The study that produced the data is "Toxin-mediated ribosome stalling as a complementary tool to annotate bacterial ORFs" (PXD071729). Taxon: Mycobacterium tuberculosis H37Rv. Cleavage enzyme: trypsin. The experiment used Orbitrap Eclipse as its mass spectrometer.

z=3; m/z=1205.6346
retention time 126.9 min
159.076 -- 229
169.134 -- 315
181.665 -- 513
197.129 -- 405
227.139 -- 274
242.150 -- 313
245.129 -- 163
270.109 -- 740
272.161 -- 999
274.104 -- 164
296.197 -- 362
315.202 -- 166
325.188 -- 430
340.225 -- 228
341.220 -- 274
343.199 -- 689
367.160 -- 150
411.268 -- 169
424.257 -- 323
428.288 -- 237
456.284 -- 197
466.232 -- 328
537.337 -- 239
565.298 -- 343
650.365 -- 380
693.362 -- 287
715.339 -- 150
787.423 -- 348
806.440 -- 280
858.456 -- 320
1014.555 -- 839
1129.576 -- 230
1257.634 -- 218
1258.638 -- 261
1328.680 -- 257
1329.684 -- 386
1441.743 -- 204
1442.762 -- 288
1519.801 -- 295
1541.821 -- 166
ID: TGLALPGDPVVQLVSADVDQVVLAQDGVAHGFTVAR
Confidence: probable
Mods: none | Chemical formula: C160H260N44O51 | Intensity explained: 79% | Bonds covered: 12 of 35 | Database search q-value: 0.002 | From protein: Biotin-dependent 3-methylcrotonyl-coenzyme A carboxylase alpha1 subunit (accA2, P71538) | Residues: 520-555 | Protein's organism: Mycobacterium tuberculosis | Measured neutral mass: 3613.882 Da | Order not shown by the fragments: T1-G2, P6-V22, G27-V28, G31-R36
Peak assignments:
mz,ion
159.08,b2
169.13,PV-CO internal
197.13,PV internal
242.15,QL internal
270.11,PGD internal
272.16,b3
274.10,SAD internal
296.20,PVV internal
315.20,a4
325.19,b4-H2O
341.22,VQL internal
343.20,b4
367.16,PGDP internal
424.26,PVVQ internal
428.29,a5
456.28,b5
466.23,PGDPV internal
537.34,PVVQL internal
565.30,y11 2+
650.37,y6
787.42,y7
858.46,y8
1014.56,y10
1129.58,y11
1257.63,y12
1258.64,y12 isotope
1328.68,y13
1329.68,y13 isotope
1441.74,y14